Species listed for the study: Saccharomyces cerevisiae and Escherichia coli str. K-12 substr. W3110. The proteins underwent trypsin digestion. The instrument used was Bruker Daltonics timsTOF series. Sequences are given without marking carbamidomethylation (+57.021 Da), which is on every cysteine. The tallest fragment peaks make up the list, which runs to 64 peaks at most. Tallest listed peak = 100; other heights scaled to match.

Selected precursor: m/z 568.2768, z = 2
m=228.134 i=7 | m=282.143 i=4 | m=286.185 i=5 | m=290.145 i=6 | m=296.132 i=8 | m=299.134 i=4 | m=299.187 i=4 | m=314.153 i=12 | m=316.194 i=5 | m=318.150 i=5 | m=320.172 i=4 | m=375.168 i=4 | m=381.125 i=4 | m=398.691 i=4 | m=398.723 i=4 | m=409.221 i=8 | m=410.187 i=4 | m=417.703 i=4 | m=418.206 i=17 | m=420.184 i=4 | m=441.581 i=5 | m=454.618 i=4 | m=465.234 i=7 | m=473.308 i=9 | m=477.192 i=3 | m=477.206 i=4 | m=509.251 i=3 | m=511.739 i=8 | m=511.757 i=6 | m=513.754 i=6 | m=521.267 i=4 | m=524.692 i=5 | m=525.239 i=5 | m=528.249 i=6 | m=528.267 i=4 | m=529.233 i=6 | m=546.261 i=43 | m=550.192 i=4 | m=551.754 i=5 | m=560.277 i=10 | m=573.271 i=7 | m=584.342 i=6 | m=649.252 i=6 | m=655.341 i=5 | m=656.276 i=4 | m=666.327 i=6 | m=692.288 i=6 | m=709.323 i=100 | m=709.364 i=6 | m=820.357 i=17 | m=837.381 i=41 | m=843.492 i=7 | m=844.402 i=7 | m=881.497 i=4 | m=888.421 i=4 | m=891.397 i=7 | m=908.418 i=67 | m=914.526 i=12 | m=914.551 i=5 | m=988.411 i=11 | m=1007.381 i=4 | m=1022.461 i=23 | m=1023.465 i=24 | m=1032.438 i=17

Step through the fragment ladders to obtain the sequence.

The precursor ion (m/z 568.2768, charge 2+) has a neutral mass of 1134.539 Da.

y series (read from the C-terminus; start 19.018, water plus a proton):
y2 290.145: +271.127 = perhaps D + R (order unknown)
y ion 418.206: +128.061 = perhaps Q, or A + G (order unknown)
y ion 546.261: +128.055 = Q
y ion 709.323: +163.062 = Y
y ion 837.381: +128.058 = Q
y ion 908.418: +71.037 = A
y ion 1022.461: +114.043 = N
From the last y ion to the whole peptide (MH+): 113.09 = L/I

From these steps alone: LNAQYQ[128.061][271.127]. Mass does not tell L from I, so L stands for either.

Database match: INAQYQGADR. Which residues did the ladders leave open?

128.061 = GA (calculated 128.059)
271.127 = DR (calculated 271.128)
Whole peptide: calculated 1134.542 Da, measured 1134.539.

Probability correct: 99%
Ions assigned:
228.134: b2
282.143: b3-17
290.145: y2
409.221: b4-18
410.187: y7-18^2+
418.206: y4
420.184: internal QYQ
477.206: internal NAQY
511.739: y9^2+
528.249: y5-18
529.233: y5-17
546.261: y5
709.323: y6
820.357: y7-17
837.381: y7
891.397: y8-17
908.418: y8
1022.461: y9
1023.465: y9 13C